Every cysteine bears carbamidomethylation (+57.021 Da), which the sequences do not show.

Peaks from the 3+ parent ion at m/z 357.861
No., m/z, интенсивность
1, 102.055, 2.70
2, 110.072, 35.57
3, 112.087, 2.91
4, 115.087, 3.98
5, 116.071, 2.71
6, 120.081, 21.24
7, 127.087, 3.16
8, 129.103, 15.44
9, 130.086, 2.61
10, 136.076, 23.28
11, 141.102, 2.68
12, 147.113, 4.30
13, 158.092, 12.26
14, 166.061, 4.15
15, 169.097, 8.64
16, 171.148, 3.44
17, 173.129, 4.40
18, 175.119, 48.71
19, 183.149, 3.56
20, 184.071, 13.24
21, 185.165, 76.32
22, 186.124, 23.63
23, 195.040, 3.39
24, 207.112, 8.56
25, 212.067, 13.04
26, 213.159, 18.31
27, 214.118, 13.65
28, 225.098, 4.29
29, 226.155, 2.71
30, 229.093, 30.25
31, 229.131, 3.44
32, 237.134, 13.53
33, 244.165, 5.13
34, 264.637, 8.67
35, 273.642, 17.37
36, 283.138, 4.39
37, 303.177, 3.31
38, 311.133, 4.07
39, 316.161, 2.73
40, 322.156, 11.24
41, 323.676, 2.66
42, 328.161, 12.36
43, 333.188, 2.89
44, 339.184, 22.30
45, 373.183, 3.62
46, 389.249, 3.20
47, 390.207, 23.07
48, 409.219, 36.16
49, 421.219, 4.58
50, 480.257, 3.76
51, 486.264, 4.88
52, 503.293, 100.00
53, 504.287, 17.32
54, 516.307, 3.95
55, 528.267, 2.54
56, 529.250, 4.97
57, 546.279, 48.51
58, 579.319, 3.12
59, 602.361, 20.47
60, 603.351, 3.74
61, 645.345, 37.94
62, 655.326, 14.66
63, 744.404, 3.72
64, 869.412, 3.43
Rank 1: VNNVVHSFR
Estimated probability: 0.99
Molecular formula: C47H74N16O13
Explained intensity: 38%
Backbone bonds with an ion: 6 of 8
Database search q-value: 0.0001
Protein: Translationally-controlled tumor protein homolog (NCU06464, Q7RYV5)
Position in protein: 64-72
Taxon: Neurospora crassa
Neutral mass: 1070.561 Da
Order taken from the database: V1-N2, S7-F8
Interpreted peaks: 175.119 = y_1; 546.279 = y_4; 645.345 = y_5; 409.219 = y_3; 110.072 = immonium H; 186.124 = a_2; 120.081 = immonium F; 273.642 = y_4^2; 214.118 = b_2; 328.161 = b_3; 158.092 = y_1-NH3; 264.637 = y_4-H2O^2; 529.250 = y_4-NH3; 421.219 = y_7-NH3^2; 311.133 = b_3-NH3; 112.087 = immonium R-NH3; 528.267 = y_4-H2O

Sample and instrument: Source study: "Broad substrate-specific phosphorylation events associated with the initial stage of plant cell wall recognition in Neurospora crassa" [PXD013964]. Sample species: Neurospora crassa. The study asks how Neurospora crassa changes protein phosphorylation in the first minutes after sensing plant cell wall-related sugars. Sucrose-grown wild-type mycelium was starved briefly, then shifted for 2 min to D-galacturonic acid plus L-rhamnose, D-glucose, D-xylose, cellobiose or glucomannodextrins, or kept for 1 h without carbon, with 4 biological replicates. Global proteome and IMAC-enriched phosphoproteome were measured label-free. Experimental condition: strain: FGSC 2489; genotype: wild type; medium: Vogel's salts, pre-grown on 2% sucrose; treatment: glucomannodextrins; dose: 2 mM; time: 2 minute. The protein sample was treated with trypsin for digestion. Instrument | Q Exactive.